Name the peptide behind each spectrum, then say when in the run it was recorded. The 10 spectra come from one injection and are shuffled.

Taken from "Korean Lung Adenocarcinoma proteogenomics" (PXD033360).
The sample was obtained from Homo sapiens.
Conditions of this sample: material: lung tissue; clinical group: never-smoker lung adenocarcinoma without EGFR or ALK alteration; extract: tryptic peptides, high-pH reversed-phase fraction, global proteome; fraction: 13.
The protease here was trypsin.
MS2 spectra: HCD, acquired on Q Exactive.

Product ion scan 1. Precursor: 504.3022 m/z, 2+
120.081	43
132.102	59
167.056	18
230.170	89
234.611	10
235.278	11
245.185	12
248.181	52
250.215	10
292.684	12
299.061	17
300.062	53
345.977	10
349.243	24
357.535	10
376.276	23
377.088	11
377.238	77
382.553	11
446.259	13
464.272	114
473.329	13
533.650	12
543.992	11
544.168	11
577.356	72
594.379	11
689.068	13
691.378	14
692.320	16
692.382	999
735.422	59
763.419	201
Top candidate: (+229.16)-FSLDALI, firm, 99%
Fragment matches: 120.081 (immonium F); 132.102 (y1); 230.170 (whole tag); 245.185 (y2); 349.243 (a1); 377.238 (b1); 446.259 (b2-H2O); 464.272 (b2); 577.356 (b3); 692.382 (b4); 735.422 (a5); 763.419 (b5)
tR = 181.3 min

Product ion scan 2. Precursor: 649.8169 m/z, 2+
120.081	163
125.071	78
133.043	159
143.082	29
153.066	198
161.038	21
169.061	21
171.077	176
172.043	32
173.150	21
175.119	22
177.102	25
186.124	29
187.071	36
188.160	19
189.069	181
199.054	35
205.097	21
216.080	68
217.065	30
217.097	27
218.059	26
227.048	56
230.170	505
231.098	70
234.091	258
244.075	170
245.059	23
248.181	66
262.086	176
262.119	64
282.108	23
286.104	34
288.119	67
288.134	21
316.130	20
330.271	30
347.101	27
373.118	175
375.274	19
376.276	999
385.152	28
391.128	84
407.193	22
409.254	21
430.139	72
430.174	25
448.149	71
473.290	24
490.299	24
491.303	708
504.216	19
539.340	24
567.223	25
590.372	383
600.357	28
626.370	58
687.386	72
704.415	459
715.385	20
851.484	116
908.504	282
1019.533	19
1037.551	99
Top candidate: C(+57.02)TEGFNVDK(+229.16), firm, 99%
Fragment matches: 120.081 (immonium F); 133.043 (a1); 169.061 (EG-H2O internal); 177.102 (GF-CO internal); 187.071 (EG internal); 205.097 (GF internal); 230.170 (whole tag); 231.098 (TE internal); 234.091 (a2); 244.075 (b2-H2O); 262.086 (b2); 262.119 (FN internal); 288.119 (TEG internal); 373.118 (b3-H2O); 376.276 (y1); 391.128 (b3); 430.139 (b4-H2O); 448.149 (b4); 473.290 (y2-H2O); 491.303 (y2); 590.372 (y3); 687.386 (y4-NH3); 704.415 (y4); 851.484 (y5); 908.504 (y6); 1019.533 (y7-H2O); 1037.551 (y7)
tR = 109.4 min

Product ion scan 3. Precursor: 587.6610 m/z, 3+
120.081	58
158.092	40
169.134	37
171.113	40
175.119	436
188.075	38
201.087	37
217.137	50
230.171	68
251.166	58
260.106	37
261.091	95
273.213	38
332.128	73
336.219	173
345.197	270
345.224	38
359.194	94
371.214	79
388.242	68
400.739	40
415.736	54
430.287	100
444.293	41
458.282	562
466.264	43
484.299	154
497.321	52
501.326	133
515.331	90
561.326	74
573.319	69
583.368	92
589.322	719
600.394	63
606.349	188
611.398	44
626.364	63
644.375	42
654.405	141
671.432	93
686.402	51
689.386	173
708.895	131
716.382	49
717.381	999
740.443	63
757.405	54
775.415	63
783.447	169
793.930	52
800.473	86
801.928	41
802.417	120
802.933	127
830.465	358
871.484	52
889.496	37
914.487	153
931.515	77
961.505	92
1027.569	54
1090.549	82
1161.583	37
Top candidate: (+229.16)-DLMQIMEAVLGRR, firm, 99%
Fragment matches: 158.092 (y1-NH3); 171.113 (AV internal); 175.119 (y1); 201.087 (EA internal); 230.171 (whole tag); 251.166 (y4++); 260.106 (MQ internal); 261.091 (ME internal); 332.128 (MEA internal); 336.219 (y6++); 345.197 (b1); 371.214 (y3-NH3); 388.242 (y3); 400.739 (y7++); 430.287 (a2); 458.282 (b2); 466.264 (y8++); 484.299 (y4-NH3); 501.326 (y4); 561.326 (a3); 583.368 (y5-NH3); 589.322 (b3); 600.394 (y5); 654.405 (y6-NH3); 671.432 (y6); 689.386 (a4); 708.895 (y12++); 717.381 (b4); 783.447 (y7-NH3); 793.930 (b12++); 800.473 (y7); 830.465 (b5); 914.487 (y8-NH3); 931.515 (y8); 961.505 (b6); 1027.569 (y9-NH3); 1090.549 (b7); 1161.583 (b8)
tR = 180.0 min

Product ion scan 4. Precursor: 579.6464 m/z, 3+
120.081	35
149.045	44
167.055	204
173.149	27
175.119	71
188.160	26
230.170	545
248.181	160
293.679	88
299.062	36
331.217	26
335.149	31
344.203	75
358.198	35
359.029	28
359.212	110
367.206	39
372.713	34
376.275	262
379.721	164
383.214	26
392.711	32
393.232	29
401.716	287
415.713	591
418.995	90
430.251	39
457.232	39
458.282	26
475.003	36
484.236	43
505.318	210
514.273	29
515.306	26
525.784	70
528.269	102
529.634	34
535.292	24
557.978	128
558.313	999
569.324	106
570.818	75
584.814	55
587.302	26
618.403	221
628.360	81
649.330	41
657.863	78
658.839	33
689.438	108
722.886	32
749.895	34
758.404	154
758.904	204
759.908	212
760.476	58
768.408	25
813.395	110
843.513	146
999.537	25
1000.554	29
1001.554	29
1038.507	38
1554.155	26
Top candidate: (+229.16)-EAREDM(+15.99)AALEK(+229.16), firm, 99%
Fragment matches: 230.170 (whole tag); 293.679 (b3++); 331.217 (a1); 358.198 (b4++); 359.212 (b1); 376.275 (y1); 415.713 (b5++); 430.251 (b2); 505.318 (y2); 558.313 (parent-CH4SO+++); 569.324 (b3-NH3); 618.403 (y3); 689.438 (y4); 760.476 (y5); 813.395 (b5-NH3); 843.513 (y6-CH4SO)
tR = 96.2 min

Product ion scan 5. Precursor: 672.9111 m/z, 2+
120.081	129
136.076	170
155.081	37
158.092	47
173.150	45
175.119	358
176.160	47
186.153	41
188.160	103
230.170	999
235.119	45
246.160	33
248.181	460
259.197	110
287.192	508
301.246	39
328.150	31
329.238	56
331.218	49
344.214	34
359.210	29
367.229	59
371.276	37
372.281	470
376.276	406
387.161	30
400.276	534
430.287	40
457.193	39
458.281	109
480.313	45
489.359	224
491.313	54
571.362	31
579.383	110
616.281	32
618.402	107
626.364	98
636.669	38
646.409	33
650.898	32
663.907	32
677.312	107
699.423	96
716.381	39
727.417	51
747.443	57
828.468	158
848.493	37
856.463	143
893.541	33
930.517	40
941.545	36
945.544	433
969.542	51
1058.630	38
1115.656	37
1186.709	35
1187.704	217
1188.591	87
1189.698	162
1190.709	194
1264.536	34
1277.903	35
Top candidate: (+229.16)-GLPTEEIK(+229.16), firm, 99%
Fragment matches: 230.170 (whole tag); 259.197 (a1); 287.192 (b1); 328.150 (PTE internal); 372.281 (a2); 376.276 (y1); 400.276 (b2); 457.193 (PTEE internal); 489.359 (y2); 618.402 (y3); 663.907 (parent-H2O++); 699.423 (a5); 727.417 (b5); 747.443 (y4); 828.468 (a6); 848.493 (y5); 856.463 (b6); 941.545 (a7); 945.544 (y6); 969.542 (b7); 1058.630 (y7)
tR = 129.7 min

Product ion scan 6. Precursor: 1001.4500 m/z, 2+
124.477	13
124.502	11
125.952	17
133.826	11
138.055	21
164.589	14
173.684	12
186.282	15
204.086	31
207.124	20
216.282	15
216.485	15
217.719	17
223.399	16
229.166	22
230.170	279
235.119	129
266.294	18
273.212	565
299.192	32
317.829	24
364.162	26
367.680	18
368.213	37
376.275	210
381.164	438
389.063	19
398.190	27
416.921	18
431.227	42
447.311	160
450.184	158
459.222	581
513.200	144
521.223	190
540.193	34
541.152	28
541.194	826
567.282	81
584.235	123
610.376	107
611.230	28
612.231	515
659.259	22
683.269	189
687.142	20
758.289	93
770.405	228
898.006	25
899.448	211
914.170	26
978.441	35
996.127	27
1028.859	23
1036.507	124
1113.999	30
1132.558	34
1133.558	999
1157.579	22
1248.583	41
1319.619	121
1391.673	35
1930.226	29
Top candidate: (+229.16)-C(+47.98)C(+57.02)AAADPHEC(+57.02)YAK(+229.16), good, 90%
Fragment matches: 207.124 (PH-CO internal); 230.170 (whole tag); 235.119 (PH internal); 364.162 (PHE internal); 376.275 (y1); 381.164 (b1); 447.311 (y2); 513.200 (a2); 541.194 (b2); 567.282 (y7++); 584.235 (a3); 610.376 (y3); 612.231 (b3); 683.269 (b4); 758.289 (PHEC(+57.02)YA internal); 770.405 (y4); 899.448 (y5); 1036.507 (y6); 1133.558 (y7); 1248.583 (y8); 1319.619 (y9)
tR = 104.2 min

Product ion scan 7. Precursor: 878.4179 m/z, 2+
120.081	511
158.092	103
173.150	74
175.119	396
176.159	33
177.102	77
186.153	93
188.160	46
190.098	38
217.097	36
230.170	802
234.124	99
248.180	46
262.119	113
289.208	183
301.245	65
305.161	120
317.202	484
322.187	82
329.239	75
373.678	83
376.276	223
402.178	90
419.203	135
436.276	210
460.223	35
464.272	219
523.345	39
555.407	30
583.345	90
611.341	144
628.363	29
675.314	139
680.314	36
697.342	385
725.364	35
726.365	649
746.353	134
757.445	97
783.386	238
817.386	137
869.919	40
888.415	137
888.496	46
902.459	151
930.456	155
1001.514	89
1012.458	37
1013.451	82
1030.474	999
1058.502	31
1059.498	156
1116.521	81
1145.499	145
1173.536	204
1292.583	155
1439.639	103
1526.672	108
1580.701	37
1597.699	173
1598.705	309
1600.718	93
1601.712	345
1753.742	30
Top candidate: (+229.16)-SFFDGFEGGFNFR, firm, 99%
Fragment matches: 120.081 (immonium F); 158.092 (y1-NH3); 175.119 (y1); 230.170 (whole tag); 234.124 (FN-CO internal); 262.119 (FN internal); 289.208 (a1); 305.161 (y2-NH3); 317.202 (b1); 322.187 (y2); 419.203 (y3-NH3); 436.276 (a2); 464.272 (b2); 583.345 (a3); 611.341 (b3); 680.314 (y6-NH3); 697.342 (y6); 726.365 (b4); 783.386 (b5); 902.459 (a6); 930.456 (b6); 1012.458 (y9-H2O); 1013.451 (y9-NH3); 1030.474 (y9); 1059.498 (b7); 1116.521 (b8); 1145.499 (y10); 1173.536 (b9); 1439.639 (y12)
tR = 174.3 min

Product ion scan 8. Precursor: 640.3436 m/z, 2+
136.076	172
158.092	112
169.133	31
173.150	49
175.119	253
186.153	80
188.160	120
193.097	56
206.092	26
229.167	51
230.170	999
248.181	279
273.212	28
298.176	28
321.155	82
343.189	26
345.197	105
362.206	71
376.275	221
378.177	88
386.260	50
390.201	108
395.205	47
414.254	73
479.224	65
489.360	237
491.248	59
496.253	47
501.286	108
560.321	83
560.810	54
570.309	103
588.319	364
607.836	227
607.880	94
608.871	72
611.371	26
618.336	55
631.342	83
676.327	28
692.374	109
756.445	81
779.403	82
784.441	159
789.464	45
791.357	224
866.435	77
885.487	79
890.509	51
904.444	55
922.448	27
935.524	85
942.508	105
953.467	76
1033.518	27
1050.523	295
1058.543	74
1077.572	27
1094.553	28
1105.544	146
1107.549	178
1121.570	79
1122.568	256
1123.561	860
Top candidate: (+229.16)-PSSSPVTGYR, firm, 99%
Fragment matches: 136.076 (immonium Y); 158.092 (y1-NH3); 175.119 (y1); 230.170 (whole tag); 298.176 (PVT internal); 321.155 (y2-NH3); 378.177 (y3-NH3); 386.260 (a2); 390.201 (y7++); 395.205 (y3); 414.254 (b2); 479.224 (y4-NH3); 496.253 (y4); 501.286 (b3); 560.321 (a4); 570.309 (b4-H2O); 588.319 (b4); 631.342 (parent-H2O++); 692.374 (y6); 756.445 (a6); 779.403 (y7); 784.441 (b6); 866.435 (y8); 885.487 (b7); 942.508 (b8); 953.467 (y9)
tR = 99.4 min

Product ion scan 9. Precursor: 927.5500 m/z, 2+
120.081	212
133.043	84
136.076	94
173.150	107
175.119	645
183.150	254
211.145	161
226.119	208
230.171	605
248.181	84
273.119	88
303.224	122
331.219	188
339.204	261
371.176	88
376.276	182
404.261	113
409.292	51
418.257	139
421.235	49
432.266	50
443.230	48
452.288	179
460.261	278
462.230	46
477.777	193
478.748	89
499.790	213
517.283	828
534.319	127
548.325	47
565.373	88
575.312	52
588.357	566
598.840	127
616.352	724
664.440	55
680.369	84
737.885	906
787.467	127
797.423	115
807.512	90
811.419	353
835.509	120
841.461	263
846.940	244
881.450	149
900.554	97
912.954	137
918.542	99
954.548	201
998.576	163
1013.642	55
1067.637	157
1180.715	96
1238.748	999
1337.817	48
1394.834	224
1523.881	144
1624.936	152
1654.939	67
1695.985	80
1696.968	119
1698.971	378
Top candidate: (+229.16)-TEGVPQLLIVLTADR, firm, 99%
Fragment matches: 175.119 (y1); 226.119 (PQ internal); 230.171 (whole tag); 273.119 (y2-NH3); 303.224 (a1); 331.219 (b1); 339.204 (PQL internal); 432.266 (a2); 452.288 (PQLL internal); 460.261 (b2); 462.230 (y4); 517.283 (b3); 565.373 (PQLLI internal); 575.312 (y5); 588.357 (a4); 616.352 (b4); 664.440 (PQLLIV internal); 787.467 (y7); 841.461 (b6); 900.554 (y8); 918.542 (parent-H2O++); 954.548 (b7); 1013.642 (y9); 1067.637 (b8); 1180.715 (b9); 1238.748 (y11); 1337.817 (y12); 1394.834 (y13); 1523.881 (y14)
tR = 176.8 min

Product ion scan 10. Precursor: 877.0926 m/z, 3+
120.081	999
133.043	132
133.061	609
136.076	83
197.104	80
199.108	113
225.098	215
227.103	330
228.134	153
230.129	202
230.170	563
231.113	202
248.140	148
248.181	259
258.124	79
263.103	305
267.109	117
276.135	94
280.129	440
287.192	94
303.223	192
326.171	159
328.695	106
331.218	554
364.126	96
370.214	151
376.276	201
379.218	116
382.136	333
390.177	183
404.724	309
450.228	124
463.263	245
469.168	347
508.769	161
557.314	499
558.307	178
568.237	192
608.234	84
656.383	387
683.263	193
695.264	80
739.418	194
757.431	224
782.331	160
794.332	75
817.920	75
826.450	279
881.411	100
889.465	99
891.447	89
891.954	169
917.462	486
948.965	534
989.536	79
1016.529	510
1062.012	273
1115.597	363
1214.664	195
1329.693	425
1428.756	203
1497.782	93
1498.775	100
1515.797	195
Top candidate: (+229.16)-TPEVTC(+57.02)VVVDVSHEDPEVQFN, firm, 99%
Fragment matches: 120.081 (immonium F); 133.043 (immonium C(cam)); 133.061 (y1); 197.104 (SH-CO internal); 199.108 (PE-CO internal); 225.098 (SH internal); 227.103 (PE internal); 228.134 (VQ internal); 230.170 (whole tag); 248.140 (QF-CO internal); 263.103 (y2-NH3); 267.109 (HE internal); 276.135 (QF internal); 280.129 (y2); 303.223 (a1); 326.171 (PEV internal); 331.218 (b1); 364.126 (HED-H2O internal); 382.136 (HED internal); 390.177 (y3-H2O); 469.168 (SHED internal); 557.314 (b3); 656.383 (b4); 739.418 (b5-H2O); 757.431 (b5); 817.920 (b13-H2O++); 889.465 (a6); 891.447 (b14++); 891.954 (b14++ isotope); 917.462 (b6); 948.965 (b15++); 1016.529 (b7); 1062.012 (b17++); 1115.597 (b8); 1214.664 (b9); 1329.693 (b10); 1428.756 (b11); 1497.782 (b12-H2O); 1498.775 (b12-H2O isotope); 1515.797 (b12)
tR = 164.4 min